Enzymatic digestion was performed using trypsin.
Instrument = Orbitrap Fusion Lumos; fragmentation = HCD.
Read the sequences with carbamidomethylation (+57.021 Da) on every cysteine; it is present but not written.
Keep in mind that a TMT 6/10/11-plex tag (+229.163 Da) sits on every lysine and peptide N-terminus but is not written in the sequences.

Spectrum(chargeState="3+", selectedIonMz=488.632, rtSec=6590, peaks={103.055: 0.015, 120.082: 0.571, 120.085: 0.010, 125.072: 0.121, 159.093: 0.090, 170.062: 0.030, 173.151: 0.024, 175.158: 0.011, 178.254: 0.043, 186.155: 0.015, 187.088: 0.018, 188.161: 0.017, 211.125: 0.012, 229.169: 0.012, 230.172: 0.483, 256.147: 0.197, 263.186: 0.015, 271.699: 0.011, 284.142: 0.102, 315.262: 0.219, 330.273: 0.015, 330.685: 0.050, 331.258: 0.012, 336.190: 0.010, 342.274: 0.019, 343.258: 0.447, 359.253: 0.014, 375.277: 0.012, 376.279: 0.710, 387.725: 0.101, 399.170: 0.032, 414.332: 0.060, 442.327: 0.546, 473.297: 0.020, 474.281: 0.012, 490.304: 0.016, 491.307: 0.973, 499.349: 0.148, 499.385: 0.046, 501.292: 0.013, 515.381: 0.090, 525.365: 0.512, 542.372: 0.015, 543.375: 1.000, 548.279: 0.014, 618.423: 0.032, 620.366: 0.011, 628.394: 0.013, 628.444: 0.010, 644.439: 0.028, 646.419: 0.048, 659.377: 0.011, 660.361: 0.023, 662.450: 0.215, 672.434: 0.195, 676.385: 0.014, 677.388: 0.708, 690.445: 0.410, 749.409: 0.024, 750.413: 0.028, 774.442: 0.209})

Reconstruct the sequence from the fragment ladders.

The neutral mass of the precursor (m/z 488.632, 3+) is 1462.874 Da.

From the C-terminus, the y series, with water plus one proton (19.018) as its origin:
y1 376.279: +357.261 = K(+229.16)
y2 491.307: +115.028 = D
y3 677.388: +186.081 = W
y4 774.442: +97.054 = P
End of the y ladder to MH+: 689.44 = unidentified residues

b-ion ladder, read starting at the N-terminus, from a single proton (1.007):
b1 343.258: +342.251 = L/I with the terminal +229.16
b2 442.327: +99.069 = V
b3 543.375: +101.048 = T
b4 690.445: +147.070 = F

Peptide matched to the spectrum: IVTFPWDK, computed mass 1462.859 Da. The steps do not tell L from I, so the letters chosen there are not shown by the ladders.

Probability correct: 99%
Peak assignments: F immonium = 120.08, W immonium = 159.09, tag ion = 230.17, int PW-CO = 256.15, int PW = 284.14, a1 = 315.26, y3-NH3++ = 330.69, b1 = 343.26, y1-NH3 = 359.25, y1 = 376.28, y4++ = 387.73, int PWD = 399.17, a2 = 414.33, b2 = 442.33, y2-H2O = 473.30, y2-NH3 = 474.28, y2 = 491.31, a3 = 515.38, b3-H2O = 525.37, b3 = 543.38, y3-H2O = 659.38, y3-NH3 = 660.36, a4 = 662.45, b4-H2O = 672.43, y3 = 677.39, b4 = 690.45, y4 = 774.44